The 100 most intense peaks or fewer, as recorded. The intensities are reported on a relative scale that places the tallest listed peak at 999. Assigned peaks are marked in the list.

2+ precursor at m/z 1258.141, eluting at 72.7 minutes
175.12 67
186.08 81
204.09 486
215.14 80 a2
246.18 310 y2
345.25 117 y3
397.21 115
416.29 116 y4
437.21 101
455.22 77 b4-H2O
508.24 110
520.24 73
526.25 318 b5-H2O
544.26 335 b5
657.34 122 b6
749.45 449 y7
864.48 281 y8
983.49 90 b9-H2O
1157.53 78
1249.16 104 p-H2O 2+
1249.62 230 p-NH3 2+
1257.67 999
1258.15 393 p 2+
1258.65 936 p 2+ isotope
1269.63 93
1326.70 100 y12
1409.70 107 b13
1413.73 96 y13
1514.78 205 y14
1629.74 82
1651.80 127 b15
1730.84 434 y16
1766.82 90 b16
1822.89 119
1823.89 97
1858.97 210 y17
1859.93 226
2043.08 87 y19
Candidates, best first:
1) EIETAIKSETSGYLEDGYLAVVK: confident, 99%
Monoisotopic mass: 2514.2741 Da
Matched intensity: 67%
Precursor neutral mass: 2514.267 Da
Residues whose order the peaks leave open: E1-T4, S8-E9, G12-Y13, L14-E15, G17-L19, V22-K23

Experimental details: The sample was prepared from Dreissena polymorpha. Digest: trypsin. The experiment used Q Exactive HF as its mass spectrometer.